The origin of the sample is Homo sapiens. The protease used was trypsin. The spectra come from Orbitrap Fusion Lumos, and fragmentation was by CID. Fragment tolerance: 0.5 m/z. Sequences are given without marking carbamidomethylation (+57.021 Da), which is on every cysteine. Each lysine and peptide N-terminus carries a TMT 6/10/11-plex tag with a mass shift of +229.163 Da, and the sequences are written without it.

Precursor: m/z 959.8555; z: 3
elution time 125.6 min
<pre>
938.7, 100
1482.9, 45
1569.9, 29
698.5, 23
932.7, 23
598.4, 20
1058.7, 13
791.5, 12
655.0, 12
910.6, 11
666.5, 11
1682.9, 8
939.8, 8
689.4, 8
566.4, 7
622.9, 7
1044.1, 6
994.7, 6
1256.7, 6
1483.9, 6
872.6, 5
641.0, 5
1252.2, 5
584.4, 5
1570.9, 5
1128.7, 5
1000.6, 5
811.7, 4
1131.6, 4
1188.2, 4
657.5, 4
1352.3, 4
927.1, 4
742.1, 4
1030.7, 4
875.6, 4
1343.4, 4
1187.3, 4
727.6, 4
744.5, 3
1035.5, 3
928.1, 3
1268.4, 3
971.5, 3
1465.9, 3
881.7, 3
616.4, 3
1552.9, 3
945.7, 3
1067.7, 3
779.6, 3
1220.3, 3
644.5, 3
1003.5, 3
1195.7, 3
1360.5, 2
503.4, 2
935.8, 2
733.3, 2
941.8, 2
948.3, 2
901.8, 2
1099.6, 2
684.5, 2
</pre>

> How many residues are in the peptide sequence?
23 amino acid residues.

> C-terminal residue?
R (arginine).

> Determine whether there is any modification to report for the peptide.
Yes, list oxidation on M5.

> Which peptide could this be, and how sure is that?
LISTM[Oxidation]PGIHLSPEQQQQQLQSLR
Est. probability: 0.99

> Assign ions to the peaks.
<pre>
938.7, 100 ?
1482.9, 45 y12
1569.9, 29 y13
698.5, 23 b11^2
932.7, 23 ?
598.4, 20 y5-18 or b9^2
1058.7, 13 b8
791.5, 12 b5
655.0, 12 b10^2
910.6, 11 y15^2
666.5, 11 ?
1682.9, 8 y14
939.8, 8 ?
689.4, 8 ?
566.4, 7 ?
622.9, 7 ?
1044.1, 6 y18^2
994.7, 6 ?
1256.7, 6 y10
1483.9, 6 y12 isotope
872.6, 5 y7
641.0, 5 ?
1252.2, 5 b20^2
584.4, 5 ?
1570.9, 5 y13 isotope
1128.7, 5 y9
1000.6, 5 y8
811.7, 4 b13^2
1131.6, 4 b18^2
1188.2, 4 b19^2
657.5, 4 ?
1352.3, 4 b22^2
927.1, 4 ?
742.1, 4 y12^2
1030.7, 4 a8
875.6, 4 b14^2
1343.4, 4 ?
1187.3, 4 ?
727.6, 4 ?
744.5, 3 y6
1035.5, 3 ?
928.1, 3 ?
1268.4, 3 y22^2
971.5, 3 ?
1465.9, 3 y12-17
881.7, 3 ?
616.4, 3 ?
1552.9, 3 y13-17
945.7, 3 b7
1067.7, 3 b17^2
779.6, 3 ?
1220.3, 3 ?
644.5, 3 b4
1003.5, 3 b16^2
1195.7, 3 b9
1360.5, 2 ?
503.4, 2 y4
935.8, 2 ?
733.3, 2 ?
941.8, 2 ?
948.3, 2 ?
901.8, 2 ?
1099.6, 2 ?
684.5, 2 ?
</pre>